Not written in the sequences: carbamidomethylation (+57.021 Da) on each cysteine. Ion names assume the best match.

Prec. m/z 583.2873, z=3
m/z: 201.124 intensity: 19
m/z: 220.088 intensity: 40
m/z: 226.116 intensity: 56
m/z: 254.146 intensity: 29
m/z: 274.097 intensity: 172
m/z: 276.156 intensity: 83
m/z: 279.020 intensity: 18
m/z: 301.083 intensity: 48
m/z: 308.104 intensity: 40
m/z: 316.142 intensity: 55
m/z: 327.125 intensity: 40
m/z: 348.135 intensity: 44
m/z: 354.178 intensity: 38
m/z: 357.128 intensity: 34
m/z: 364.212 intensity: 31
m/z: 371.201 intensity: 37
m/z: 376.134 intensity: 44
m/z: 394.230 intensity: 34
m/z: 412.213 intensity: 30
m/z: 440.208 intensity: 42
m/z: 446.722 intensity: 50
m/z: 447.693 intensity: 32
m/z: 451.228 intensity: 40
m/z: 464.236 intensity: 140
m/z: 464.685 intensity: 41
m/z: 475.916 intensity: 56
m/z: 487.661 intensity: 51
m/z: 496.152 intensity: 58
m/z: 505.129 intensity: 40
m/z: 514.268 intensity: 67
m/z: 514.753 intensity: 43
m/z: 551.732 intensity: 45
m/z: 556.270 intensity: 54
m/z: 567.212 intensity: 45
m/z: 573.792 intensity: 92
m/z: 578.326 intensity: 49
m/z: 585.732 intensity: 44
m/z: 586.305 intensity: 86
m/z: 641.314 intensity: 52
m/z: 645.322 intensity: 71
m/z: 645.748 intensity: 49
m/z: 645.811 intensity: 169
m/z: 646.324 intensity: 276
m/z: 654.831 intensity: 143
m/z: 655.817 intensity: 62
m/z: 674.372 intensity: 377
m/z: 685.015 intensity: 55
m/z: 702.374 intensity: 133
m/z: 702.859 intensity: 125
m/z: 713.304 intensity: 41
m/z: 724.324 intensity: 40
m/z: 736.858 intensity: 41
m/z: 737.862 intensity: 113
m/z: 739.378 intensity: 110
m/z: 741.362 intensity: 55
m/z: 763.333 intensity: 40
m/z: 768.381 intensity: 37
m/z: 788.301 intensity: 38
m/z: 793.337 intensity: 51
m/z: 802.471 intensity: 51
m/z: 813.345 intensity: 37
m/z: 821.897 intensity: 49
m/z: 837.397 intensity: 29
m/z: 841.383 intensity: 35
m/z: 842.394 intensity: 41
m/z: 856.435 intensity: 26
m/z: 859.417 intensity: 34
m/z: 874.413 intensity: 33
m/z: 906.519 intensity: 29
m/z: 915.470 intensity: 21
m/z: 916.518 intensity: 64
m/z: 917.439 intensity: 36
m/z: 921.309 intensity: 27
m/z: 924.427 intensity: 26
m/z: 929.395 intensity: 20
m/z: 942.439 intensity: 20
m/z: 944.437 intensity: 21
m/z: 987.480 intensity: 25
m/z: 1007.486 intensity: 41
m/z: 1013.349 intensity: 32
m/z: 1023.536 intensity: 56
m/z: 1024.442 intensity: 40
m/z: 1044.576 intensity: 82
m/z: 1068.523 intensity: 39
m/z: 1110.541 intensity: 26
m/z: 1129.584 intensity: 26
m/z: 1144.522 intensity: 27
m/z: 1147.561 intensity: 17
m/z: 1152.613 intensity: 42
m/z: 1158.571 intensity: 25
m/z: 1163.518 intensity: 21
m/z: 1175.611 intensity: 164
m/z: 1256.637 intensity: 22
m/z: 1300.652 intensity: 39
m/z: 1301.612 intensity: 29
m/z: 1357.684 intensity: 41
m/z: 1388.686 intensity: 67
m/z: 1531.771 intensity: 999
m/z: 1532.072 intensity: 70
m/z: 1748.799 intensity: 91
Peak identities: 276.156 = y(2)+ +EK, 464.236 = y(4)+ +TS, 674.372 = y(6)+ +PI, 802.471 = y(7)+ +K, 916.518 = y(8)+ +N, 1044.576 = y(9)+ +Q, 1175.611 = y(10)+ +M, 702.374 = y(12)++ +ID, 1531.771 = y(14)+ +GA, 736.858 = b(14)++, 514.268 = y(9)-NH3++, 1158.571 = y(10)-NH3+, 821.897 = y(15)-H2O++, 327.125 = b(4)-H2O+, 440.208 = b(5)-H2O+
ID: SEGAIDMQNKPITSEK, 99%
Formula: C72H122N20O28S; Share of listed intensity explained: 35%; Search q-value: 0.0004; Observed mass: 1746.840 Da; Order not shown by the fragments: S1-E2, G3-A4, I5-D6, P11-I12, T13-S14, E15-K16

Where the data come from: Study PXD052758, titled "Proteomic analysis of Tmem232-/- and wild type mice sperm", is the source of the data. Material from Mus musculus was analysed. Experimental condition: material: sperm from caudal epididymis; time: 8 weeks old; multiplexed genotypes: Tmem232 knockout and wild type. The sample was digested using trypsin. Data acquired on timsTOF Pro. Charge deconvolution was applied to those fragments whose charge was readable.